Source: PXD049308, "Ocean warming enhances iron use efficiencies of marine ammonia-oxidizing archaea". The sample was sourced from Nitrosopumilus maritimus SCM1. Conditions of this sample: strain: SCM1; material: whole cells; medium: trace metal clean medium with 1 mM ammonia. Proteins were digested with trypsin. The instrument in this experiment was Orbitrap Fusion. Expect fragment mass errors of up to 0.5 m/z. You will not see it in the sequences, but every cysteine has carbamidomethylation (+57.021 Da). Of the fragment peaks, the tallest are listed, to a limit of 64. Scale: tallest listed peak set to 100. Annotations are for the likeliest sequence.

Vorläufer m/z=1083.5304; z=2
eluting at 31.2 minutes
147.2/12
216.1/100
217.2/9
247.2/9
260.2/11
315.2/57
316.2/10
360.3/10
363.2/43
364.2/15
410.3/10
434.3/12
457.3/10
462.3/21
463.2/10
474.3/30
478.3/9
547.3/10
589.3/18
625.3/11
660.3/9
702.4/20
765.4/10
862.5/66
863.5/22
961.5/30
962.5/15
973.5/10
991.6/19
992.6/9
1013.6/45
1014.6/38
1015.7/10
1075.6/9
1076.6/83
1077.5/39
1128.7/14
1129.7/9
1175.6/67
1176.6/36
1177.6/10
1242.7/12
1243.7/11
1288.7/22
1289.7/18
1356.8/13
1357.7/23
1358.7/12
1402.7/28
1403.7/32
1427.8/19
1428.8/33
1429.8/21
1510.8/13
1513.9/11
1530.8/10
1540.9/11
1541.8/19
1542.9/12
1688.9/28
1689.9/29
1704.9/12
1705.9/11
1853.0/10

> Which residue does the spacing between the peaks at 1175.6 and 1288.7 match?
Observed difference: 113.1. Matching residue: leucine or isoleucine (L/I). Residue mass: 113.1.

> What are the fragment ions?
216.1 (b2); 1076.6 (y9); 1175.6 (y10); 862.5 (y7); 315.2 (b3); 1077.5 (y9 isotope); 1176.6 (y10 isotope); 474.3 (y4); 961.5 (y8); 1689.9 (y15 isotope); 1688.9 (y15); 1402.7 (y12); 1288.7 (y11); 863.5 (y7 isotope); 702.4 (y6); 991.6 (b9); 589.3 (y5); 1289.7 (y11 isotope); 962.5 (y8 isotope); 147.2 (y1); 1513.9 (y13-NH3); 1530.8 (y13); 360.3 (y3); 457.3 (y4-NH3); 973.5 (b9-H2O); 992.6 (b9 isotope); 478.3 (b4)

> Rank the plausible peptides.
1. TNVYGTQNLVDVCLDNNVK (prob. 99%)

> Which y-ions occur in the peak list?
y1, y3, y4, y5, y6, y7, y8, y9, y10, y11, y12, y13 and y15.

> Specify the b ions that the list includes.
b2, b3, b4 and b9.

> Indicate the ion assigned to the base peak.
Assignment for m/z 216.1: b2, i.e. the first 2 residues (TN), charge 1+.

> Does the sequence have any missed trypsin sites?
Missed sites: 0.